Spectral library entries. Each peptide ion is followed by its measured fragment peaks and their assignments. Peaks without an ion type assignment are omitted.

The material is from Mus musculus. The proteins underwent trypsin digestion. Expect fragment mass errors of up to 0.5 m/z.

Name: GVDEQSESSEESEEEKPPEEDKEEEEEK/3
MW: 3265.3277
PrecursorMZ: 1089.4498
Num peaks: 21
157.1 344 b2+
258.2 214 y2-H2O+
272.1 399 b3+
373.1 368 b7++ or a4+
401.2 217 b4+
534.3 196 y4+
744.5 999 y12++
808.7 302 y13++
920.5 203 y7+
921.4 132 y7+ 13C
938.9 185 b17++
1035.5 265 y8+
1036.5 151 y8+ 13C
1045.8 230 y17++
1164.6 126 y9+
1174.7 156 y19++
1261.8 291 y21++
1369.8 318 y23++
1390.7 217 y11+
1487.8 994 y12+
1488.7 931 y12+ 13C
How sure: 99%